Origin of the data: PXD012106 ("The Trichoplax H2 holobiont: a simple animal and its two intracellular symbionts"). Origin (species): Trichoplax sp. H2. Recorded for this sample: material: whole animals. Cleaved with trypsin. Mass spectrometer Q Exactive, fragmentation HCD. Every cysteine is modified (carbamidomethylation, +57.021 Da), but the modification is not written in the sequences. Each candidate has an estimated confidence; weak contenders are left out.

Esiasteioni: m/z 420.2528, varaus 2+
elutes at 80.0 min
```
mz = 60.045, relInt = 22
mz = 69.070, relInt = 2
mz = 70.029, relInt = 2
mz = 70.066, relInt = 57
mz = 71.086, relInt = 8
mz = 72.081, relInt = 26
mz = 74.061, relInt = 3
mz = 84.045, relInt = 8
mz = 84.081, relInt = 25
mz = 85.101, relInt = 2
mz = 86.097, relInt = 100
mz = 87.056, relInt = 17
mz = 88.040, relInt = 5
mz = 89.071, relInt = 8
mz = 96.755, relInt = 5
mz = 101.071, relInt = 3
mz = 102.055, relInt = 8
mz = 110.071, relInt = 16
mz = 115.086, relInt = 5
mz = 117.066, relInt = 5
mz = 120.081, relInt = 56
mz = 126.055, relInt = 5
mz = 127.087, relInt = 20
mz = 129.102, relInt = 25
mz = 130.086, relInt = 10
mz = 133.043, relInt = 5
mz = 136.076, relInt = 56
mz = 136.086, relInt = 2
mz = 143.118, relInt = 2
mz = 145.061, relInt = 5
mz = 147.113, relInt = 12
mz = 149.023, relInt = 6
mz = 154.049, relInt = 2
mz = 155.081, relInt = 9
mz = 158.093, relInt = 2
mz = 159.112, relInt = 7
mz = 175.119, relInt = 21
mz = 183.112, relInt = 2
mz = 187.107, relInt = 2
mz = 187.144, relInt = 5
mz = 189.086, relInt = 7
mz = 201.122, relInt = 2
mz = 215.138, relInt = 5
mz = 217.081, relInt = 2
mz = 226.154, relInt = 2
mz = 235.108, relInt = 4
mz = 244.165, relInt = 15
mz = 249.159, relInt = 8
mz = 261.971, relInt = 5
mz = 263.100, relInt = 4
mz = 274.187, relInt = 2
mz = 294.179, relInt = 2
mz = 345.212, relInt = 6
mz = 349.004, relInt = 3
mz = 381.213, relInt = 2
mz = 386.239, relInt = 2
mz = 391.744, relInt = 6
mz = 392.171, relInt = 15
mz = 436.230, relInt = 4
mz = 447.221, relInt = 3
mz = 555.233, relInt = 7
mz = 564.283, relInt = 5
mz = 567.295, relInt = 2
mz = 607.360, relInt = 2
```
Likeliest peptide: GPNLITPK - 0.99
Formula: C38H66N10O11
Calculated monoisotopic mass: 838.4913 Da
Precursor error: -0.2 ppm
Backbone bonds with an ion: 5 of 7
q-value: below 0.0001
Precursor neutral mass: 838.491 Da
Order not fixed by the main ion series: N3-I5
Matched peaks: {"70.066": "P immonium", "74.061": "T immonium", "84.081": "K-NH3 immonium", "86.097": "L/I immonium", "87.056": "N immonium", "127.087": "a2", "129.102": "y1-H2O", "130.086": "y1-NH3", "147.113": "y1", "155.081": "b2", "226.154": "y2-H2O", "244.165": "y2", "345.212": "y3", "391.744": "y7^2"}